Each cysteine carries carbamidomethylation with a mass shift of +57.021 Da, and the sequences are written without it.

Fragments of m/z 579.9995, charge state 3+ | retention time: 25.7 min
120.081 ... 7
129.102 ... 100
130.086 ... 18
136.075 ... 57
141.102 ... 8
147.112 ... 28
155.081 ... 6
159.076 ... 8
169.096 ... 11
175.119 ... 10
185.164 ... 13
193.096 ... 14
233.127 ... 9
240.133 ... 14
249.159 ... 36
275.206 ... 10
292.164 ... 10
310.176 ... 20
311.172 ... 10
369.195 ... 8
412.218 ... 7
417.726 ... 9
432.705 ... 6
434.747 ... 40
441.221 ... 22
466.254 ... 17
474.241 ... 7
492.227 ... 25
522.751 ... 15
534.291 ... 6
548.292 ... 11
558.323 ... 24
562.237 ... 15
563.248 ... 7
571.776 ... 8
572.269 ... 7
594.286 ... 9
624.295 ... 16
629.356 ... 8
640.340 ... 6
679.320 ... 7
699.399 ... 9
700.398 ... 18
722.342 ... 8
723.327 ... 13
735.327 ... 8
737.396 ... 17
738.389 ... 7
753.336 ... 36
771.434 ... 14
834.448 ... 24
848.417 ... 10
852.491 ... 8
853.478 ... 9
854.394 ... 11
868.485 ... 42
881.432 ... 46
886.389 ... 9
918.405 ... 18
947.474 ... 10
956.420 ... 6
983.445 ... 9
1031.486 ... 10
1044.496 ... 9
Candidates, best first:
* QKLSALTGAPAAAPADKK [probable]
PTMs: none; Chemical formula: C76H132N22O24; Calculated mass: 1736.9785 Da; Bonds covered: 7 of 17; Protein's organism: Nasonia vitripennis; Precursor neutral mass: 1736.977 Da
Ions assigned: y1-H2O (129.102); y9 (868.485); y9++ (434.747); y1 (147.112); y5 (558.323); y7 (700.398); y1-NH3 (130.086); y8 (771.434); b2-NH3 (240.133); y2 (275.206); int(APAA) (311.172); b9-NH3 (853.478); b9-H2O (852.491); y6 (629.356); int(PADK) (412.218)

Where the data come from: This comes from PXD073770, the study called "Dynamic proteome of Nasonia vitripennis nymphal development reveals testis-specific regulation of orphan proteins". Sample from Nasonia vitripennis. Protein digestion was performed with trypsin. Tandem mass spectra were obtained on Q Exactive HF.